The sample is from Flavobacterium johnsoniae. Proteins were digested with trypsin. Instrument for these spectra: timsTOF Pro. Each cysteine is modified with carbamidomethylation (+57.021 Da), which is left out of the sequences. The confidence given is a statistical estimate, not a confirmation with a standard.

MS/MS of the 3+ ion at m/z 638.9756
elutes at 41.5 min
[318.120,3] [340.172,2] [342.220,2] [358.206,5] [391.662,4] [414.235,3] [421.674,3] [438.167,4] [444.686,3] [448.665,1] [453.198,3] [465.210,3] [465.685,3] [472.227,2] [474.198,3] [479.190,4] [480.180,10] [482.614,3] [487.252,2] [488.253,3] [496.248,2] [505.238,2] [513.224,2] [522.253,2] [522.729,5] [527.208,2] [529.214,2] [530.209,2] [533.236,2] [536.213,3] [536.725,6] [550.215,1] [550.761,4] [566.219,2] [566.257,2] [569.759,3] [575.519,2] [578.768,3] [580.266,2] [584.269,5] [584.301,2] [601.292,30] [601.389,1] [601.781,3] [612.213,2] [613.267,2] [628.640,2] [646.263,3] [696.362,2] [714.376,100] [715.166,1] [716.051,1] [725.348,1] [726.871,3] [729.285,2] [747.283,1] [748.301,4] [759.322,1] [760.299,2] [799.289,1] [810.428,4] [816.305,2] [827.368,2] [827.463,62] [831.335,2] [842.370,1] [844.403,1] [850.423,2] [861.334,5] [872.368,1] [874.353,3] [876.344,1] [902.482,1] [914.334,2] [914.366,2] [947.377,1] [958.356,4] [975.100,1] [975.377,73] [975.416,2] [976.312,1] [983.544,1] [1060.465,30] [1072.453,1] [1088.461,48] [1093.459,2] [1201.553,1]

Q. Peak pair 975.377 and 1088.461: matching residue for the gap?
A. The gap comes to 113.084. The residue that fits is leucine or isoleucine (L/I), residue mass 113.084.

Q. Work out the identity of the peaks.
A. y3+ 358.206, y4+ 487.252, y5+ 601.292, y6+ 714.376, y7+ 827.463, y7++ 414.235, b6+ 747.283, b7+ 861.334, b8+ 975.377, b9+ 1088.461, b10+ 1201.553, y5-NH3+ 584.269, y6-H2O+ 696.362, y7-NH3+ 810.428, b5-H2O+ 566.219, b6-H2O+ 729.285, b8-NH3+ 958.356, b8-H2O++ 479.190, b9-NH3++ 536.213, b14-H2O++ 827.368, a8+ 947.377, a9+ 1060.465, int YNNI 505.238, int HYNN 529.214

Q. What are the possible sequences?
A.
#1 TDTEHYNNIILNENPK 0.99